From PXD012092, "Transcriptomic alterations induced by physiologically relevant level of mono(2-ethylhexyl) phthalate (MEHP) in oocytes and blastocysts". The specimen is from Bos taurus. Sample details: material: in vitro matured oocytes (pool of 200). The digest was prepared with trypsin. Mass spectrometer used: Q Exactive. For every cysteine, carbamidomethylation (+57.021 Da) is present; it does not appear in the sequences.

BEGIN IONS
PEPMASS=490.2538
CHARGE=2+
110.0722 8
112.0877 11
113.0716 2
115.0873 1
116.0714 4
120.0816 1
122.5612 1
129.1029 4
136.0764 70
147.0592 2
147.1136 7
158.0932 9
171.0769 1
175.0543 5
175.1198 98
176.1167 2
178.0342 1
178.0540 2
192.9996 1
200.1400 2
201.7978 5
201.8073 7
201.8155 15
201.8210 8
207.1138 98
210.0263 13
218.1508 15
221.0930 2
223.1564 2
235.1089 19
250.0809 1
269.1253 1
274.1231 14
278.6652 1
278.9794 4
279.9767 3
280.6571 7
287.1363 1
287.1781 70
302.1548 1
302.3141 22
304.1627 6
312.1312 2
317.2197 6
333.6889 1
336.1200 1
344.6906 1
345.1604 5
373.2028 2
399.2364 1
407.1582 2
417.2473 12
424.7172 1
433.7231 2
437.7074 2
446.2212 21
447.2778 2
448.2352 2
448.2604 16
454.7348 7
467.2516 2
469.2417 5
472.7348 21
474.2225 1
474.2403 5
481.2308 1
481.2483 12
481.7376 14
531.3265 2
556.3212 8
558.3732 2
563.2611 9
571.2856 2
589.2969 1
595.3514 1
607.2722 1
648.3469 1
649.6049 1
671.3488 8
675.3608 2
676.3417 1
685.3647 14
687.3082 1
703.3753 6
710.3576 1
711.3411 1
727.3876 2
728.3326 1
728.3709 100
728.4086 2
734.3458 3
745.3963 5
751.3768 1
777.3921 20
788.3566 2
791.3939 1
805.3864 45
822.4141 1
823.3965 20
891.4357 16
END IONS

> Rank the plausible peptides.
AYGDRIER
Conf.: 99%

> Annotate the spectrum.
immonium R-NH3	112.0877
immonium Y	136.0764
y1-NH3+	158.0932
y1+	175.1198
a2+	207.1138
int(YG)	221.0930
b2+	235.1089
b3-H2O+	274.1231
y4-NH3++	278.6652
y2-NH3+	287.1363
y4++	287.1781
y2+	304.1627
int(YGD)	336.1200
y5++	344.6906
y6++	373.2028
y3-H2O+	399.2364
b4+	407.1582
y3+	417.2473
y7-NH3++	446.2212
y7++	454.7348
precursor-H2O++	481.2483
precursor-NH3++	481.7376
y4-NH3+	556.3212
b5+	563.2611
a6+	648.3469
y5-NH3+	671.3488
b6+	676.3417
y6-H2O+	727.3876
y6-NH3+	728.3709
y6+	745.3963
a7+	777.3921
b7-NH3+	788.3566
b7+	805.3864
y7-NH3+	891.4357